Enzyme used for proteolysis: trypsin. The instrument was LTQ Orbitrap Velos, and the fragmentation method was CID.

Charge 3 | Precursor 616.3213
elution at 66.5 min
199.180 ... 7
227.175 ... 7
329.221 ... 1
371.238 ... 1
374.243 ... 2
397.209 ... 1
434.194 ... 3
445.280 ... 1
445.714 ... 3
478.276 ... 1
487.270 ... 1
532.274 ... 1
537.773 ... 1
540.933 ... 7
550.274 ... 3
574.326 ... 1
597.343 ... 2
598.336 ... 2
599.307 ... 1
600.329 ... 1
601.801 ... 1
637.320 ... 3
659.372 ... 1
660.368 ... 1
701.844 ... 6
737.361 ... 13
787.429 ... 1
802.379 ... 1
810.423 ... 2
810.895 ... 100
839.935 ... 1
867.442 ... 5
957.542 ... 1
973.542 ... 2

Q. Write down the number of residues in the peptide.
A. It has 16 residues.

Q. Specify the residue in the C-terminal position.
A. R, that is, arginine.

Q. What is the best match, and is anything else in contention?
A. ILFAEAQAIKDDDIQ(deam)R (high, 95%)

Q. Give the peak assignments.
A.
* 199.180 = a2
* 227.175 = b2
* 374.243 = b3
* 445.280 = b4
* 445.714 = y7²⁺
* 532.274 = y4
* 537.773 = y9²⁺
* 540.933 = y14³⁺
* 574.326 = b5
* 601.801 = y10²⁺
* 637.320 = y11²⁺
* 701.844 = y12²⁺
* 737.361 = y13²⁺
* 802.379 = y14-NH3²⁺
* 810.895 = y14²⁺
* 867.442 = y15²⁺
* 957.542 = b9